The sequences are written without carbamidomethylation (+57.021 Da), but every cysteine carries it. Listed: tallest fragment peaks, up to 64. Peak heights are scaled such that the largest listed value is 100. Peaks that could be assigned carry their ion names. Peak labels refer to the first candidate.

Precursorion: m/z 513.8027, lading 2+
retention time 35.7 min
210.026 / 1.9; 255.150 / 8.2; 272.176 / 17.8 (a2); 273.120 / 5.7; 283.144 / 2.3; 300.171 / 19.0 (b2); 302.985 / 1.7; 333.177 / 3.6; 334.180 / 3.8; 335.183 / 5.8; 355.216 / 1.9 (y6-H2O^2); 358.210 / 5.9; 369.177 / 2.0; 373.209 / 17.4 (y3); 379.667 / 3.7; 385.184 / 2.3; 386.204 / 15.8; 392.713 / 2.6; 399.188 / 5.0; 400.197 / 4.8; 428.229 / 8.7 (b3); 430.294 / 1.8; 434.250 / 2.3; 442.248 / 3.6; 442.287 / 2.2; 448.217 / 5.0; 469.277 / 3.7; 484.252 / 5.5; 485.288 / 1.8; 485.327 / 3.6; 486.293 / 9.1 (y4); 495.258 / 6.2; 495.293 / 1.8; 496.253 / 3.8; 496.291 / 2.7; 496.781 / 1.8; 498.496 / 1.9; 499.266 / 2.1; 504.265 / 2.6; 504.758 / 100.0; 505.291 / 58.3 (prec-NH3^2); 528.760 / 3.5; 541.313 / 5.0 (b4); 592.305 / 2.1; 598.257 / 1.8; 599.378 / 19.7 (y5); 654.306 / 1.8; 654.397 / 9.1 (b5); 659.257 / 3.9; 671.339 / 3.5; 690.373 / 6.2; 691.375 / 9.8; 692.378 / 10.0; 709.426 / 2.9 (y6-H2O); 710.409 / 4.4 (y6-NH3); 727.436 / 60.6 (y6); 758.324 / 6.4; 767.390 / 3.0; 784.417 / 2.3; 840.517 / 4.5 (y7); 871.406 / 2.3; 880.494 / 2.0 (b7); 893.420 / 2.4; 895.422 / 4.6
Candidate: WLQILPEK (confidence 0.99)
Modifications: none
Elemental formula: C50H79N11O12
Error: -0.1 ppm
Neutral mass: 1025.591 Da
Order not shown by the fragments: P6-E7

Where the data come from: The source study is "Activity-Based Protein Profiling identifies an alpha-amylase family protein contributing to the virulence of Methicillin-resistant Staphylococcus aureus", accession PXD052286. Organism(s): Staphylococcus aureus. Digest: trypsin. Run on LTQ Orbitrap, fragmented with CID.